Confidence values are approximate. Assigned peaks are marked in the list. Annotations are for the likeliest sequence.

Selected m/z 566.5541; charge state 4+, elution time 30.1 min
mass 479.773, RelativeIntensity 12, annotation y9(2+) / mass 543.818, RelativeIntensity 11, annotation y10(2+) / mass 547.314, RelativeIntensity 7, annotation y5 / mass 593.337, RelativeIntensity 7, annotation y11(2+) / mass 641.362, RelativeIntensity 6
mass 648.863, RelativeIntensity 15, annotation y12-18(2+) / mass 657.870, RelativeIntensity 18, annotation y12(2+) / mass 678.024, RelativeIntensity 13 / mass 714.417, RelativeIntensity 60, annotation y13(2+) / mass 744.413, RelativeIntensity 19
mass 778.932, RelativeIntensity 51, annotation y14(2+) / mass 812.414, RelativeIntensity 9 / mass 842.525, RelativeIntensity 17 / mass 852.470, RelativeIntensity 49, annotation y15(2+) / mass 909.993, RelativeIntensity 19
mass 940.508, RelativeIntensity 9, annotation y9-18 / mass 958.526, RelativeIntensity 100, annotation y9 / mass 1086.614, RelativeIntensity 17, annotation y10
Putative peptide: TLSGSNFEIEVKPADKVSDVK
Estimated confidence: 0.90
Alternative assignments: nothing close
Elemental formula: C99H163N25O35; Monoisotopic mass: 2262.1743 Da; Explained intensity: 81%; Bonds covered: 8 of 20; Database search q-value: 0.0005; Neutral mass: 2262.187 Da; Residues whose order the peaks leave open: T1-N6, P13-K16, V17-K21

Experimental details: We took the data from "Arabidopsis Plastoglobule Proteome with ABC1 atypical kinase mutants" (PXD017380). The sample derives from Arabidopsis thaliana. Thylakoids pelleted from leaf homogenate; plastoglobules released by sonication and floated on sucrose, lyophilized; SDS-PAGE, lanes cut into 7 or 9 slices, in-gel trypsin digestion; label-free nano-LC-MS/MS on Q Exactive. Sample conditions: strain: Col-0; time: 2.5 weeks growth; medium: soil, 16 hour photoperiod. Proteolysis: trypsin. Acquisition was done on Q Exactive.